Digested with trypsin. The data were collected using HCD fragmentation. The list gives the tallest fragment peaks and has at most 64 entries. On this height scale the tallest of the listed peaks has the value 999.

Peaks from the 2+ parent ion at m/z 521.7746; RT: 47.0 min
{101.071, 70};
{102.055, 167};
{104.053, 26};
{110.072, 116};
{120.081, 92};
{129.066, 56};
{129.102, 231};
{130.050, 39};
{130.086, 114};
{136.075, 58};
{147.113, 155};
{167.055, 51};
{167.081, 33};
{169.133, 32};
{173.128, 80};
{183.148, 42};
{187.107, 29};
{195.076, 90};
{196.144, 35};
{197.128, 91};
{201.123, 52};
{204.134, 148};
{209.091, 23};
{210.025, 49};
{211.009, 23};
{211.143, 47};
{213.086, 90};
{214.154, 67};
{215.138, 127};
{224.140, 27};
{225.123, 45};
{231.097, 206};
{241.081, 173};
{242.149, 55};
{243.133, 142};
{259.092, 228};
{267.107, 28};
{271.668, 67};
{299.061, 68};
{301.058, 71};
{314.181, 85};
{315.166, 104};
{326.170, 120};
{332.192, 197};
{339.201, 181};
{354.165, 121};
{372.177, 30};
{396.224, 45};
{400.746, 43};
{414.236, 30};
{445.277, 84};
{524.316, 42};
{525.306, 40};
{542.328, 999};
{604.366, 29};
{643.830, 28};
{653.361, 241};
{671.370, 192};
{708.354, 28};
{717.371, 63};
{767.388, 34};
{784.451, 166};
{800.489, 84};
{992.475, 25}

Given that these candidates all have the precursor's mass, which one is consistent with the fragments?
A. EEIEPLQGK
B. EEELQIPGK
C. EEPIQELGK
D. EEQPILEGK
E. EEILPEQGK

Answer: A, EEIEPLQGK.

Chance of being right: 99%
Peak assignments:
m/z 101.071: imm. Q
m/z 102.055: a1
m/z 129.102: y1-H2O
m/z 130.086: y1-NH3
m/z 147.113: y1
m/z 183.148: int. PL-CO
m/z 187.107: y2-NH3
m/z 204.134: y2
m/z 211.143: int. PL
m/z 214.154: int. LQ-CO
m/z 215.138: int. EI-CO
m/z 225.123: int. EI-H2O
m/z 231.097: a2
m/z 241.081: b2-H2O
m/z 242.149: int. LQ
m/z 243.133: int. EI
m/z 259.092: b2
m/z 271.668: y5 2+
m/z 314.181: y3-H2O
m/z 315.166: y3-NH3
m/z 332.192: y3
m/z 339.201: int. PLQ
m/z 354.165: b3-H2O
m/z 372.177: b3
m/z 396.224: int. PLQG
m/z 445.277: y4
m/z 525.306: y5-NH3
m/z 542.328: y5
m/z 653.361: y6-H2O
m/z 671.370: y6
m/z 784.451: y7